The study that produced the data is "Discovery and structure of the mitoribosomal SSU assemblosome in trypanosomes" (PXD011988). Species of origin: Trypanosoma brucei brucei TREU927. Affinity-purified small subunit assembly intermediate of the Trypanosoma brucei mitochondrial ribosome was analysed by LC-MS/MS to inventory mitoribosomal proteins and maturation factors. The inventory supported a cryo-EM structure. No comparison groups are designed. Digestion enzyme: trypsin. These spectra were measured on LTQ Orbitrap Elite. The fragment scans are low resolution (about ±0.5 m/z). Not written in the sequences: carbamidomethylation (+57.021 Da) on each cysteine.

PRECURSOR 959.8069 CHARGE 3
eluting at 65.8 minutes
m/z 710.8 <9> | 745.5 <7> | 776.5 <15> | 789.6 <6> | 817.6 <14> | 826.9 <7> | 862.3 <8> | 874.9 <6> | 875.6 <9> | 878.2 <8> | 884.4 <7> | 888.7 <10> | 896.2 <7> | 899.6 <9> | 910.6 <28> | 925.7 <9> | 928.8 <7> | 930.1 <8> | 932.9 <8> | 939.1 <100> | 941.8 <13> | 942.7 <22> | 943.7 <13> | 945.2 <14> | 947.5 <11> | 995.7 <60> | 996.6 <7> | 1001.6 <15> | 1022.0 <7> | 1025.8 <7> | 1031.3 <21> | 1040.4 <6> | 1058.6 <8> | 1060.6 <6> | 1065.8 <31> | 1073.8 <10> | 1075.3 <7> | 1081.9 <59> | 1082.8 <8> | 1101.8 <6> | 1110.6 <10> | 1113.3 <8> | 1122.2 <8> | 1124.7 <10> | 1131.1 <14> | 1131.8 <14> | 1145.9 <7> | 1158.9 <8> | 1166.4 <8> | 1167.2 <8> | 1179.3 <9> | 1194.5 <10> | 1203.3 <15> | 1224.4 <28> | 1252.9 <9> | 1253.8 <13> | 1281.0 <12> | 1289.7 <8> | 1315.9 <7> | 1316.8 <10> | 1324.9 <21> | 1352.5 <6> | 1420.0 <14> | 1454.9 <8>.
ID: GFLLDAVTALGADGECSNDALQEQVRK
Estimated confidence: 90%
Modifications: only the fixed ones; Elemental formula: C121H197N35O44S; Calculated monoisotopic mass: 2876.3974 Da; Precursor error: +0.5 ppm; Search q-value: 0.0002; Source protein: Mitochondrial RNA binding protein (Tb11.01.8620, Q381A0); Location: 555-581; Organism: Trypanosoma brucei; Observed mass: 2876.399 Da; Order not shown by the fragments: G1-L3, D5-A6, D13-K27
Matched peaks: b8 or y14(2+) = 817.6, y15(2+) = 874.9, b9 = 888.7, y16(2+) = 910.6, y17(2+) = 939.1, b19-18(2+) = 945.2, y18(2+) = 995.7, b10 = 1001.6, y19(2+) = 1031.3, b11 = 1058.6, y20(2+) = 1081.9, y21(2+) = 1131.1, y23(2+) = 1224.4, y24(2+) = 1281.0